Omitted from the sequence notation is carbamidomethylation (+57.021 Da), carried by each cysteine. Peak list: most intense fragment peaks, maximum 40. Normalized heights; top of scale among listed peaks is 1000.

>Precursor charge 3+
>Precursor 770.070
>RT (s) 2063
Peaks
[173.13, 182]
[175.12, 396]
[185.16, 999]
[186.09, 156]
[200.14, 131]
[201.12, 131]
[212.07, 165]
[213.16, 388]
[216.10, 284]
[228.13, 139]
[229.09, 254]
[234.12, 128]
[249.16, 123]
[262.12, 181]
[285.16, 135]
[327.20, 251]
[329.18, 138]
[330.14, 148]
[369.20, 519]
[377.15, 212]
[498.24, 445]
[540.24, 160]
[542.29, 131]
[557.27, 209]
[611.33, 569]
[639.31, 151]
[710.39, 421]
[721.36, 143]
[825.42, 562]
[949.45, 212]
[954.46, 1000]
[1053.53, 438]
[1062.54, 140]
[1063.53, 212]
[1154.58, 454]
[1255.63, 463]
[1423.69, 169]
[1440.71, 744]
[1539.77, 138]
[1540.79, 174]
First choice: LVNNTNLVGQTTVEDVLEGHR 99%
Mods: none
Share of listed intensity explained: 84%
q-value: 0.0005
Protein match: CobQ/CobB/MinD/ParA nucleotide binding domain-containing protein (Cthe_0869, A3DDS4)
Residues whose order the peaks leave open: L1-V2, N4-T5, N6-L7, G9-Q10, G19-H20
Peak labels: 954.46 = y8, 185.16 = a2, 1440.71 = y13, 611.33 = y5, 825.42 = y7, 369.20 = y3, 1255.63 = y11, 1154.58 = y10, 498.24 = y4, 1053.53 = y9, 710.39 = y6, 175.12 = y1, 213.16 = b2, 216.10 = int(NT), 229.09 = int(NN), 327.20 = b3, 173.13 = int(TV-CO), 1540.79 = y14 isotope, 1423.69 = y13-NH3, 186.09 = int(GQ), 639.31 = b6-NH3, 330.14 = int(NNT), 228.13 = int(NL), 329.18 = int(TNL), 1539.77 = y14, 285.16 = int(VGQ), 200.14 = int(NL-CO), 542.29 = b5, 201.12 = int(TV)

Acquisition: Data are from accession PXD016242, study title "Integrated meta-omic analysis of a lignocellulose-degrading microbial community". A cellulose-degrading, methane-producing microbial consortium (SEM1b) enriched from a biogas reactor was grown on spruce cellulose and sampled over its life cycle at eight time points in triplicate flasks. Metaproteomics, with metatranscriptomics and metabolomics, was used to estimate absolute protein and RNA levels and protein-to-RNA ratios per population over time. Conditions of this sample: organism: SEM1b microbial consortium (Ruminiclostridium thermocellum, Coprothermobacter proteolyticus, Methanothermobacter thermautotrophicus and others); material: cells from culture; medium: spruce cellulose medium; time: 13 h. Protease: trypsin. The mass spectrometer used was Q Exactive, with HCD as the fragmentation method.